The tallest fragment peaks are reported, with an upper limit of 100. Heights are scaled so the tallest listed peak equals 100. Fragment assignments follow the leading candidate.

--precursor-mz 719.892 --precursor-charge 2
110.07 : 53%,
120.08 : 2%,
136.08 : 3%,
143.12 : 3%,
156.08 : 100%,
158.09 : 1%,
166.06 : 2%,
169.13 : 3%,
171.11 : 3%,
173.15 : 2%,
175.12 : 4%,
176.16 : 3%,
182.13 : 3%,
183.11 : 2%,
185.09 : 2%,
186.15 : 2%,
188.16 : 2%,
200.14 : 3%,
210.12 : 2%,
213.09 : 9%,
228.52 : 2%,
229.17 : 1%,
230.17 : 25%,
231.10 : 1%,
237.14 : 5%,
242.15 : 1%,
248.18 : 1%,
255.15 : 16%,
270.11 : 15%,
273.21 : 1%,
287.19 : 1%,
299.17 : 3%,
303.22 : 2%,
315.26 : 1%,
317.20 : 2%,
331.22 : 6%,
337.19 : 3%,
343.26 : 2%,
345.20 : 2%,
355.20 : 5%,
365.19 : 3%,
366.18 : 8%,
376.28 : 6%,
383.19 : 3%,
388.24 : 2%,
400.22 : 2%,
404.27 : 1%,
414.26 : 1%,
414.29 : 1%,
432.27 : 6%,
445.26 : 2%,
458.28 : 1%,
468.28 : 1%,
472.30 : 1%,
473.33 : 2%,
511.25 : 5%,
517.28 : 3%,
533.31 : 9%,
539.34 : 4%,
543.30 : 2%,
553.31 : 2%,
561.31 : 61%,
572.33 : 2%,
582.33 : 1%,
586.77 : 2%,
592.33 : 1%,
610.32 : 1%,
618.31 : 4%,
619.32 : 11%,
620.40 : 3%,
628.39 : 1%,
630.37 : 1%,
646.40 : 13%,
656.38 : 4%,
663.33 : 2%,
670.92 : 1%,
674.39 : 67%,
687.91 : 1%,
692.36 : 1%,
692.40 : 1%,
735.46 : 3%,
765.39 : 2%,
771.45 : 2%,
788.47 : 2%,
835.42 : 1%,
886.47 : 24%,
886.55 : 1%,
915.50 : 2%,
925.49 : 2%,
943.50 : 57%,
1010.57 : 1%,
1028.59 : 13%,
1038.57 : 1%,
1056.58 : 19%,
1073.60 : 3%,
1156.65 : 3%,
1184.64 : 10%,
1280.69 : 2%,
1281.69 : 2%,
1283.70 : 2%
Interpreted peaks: y1 (156.08), y2 (255.15), y5 (553.31), y7 (765.39), b1 (331.22), b2 (432.27), b3 (561.31), b4 (674.39), b5 (771.45), b6 (886.47), b7 (943.50), b8 (1056.58), b9 (1184.64), b10 (1283.70), y2-H2O (237.14), y3-H2O (365.19), y3-NH3 (366.18), b2-H2O (414.26), b3-H2O (543.30), b4-H2O (656.38), b7-H2O (925.49), b8-H2O (1038.57), a1 (303.22), a2 (404.27), a3 (533.31), a4 (646.40), a7 (915.50), a8 (1028.59), a9 (1156.65), internal GI-CO (143.12), internal GI (171.11), internal PD-CO (185.09), internal PD (213.09), internal TE (231.10), internal IQ (242.15), internal PDG (270.11), internal GIQ (299.17), internal LPDG (383.19), internal PDGIQ (511.25), internal PDGIQV (610.32), imm. H (110.07), intact tag (230.17)
Proposed peptide: [TMT6plex]-TTELPDGIQVH
Probability correct: 99%
Runners-up: none found
Mods: a TMT 6/10/11-plex tag on the N-terminus | Formula: C60[13C]4H104N15[15N]O21 | Theoretical neutral mass: 1437.7666 Da | Backbone bonds with an ion: 10 of 10 | Protein's organism: Saccharomyces cerevisiae | Observed mass: 1437.769 Da | Cleavage: one end was not made by the enzyme

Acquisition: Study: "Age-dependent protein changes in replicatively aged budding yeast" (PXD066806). Sample species: Saccharomyces cerevisiae. Experimental condition: strain: BY4743 (diploid); material: isolated nuclei. Peptides were produced with trypsin as the protease. The mass spectrometer used for acquisition was Q Exactive.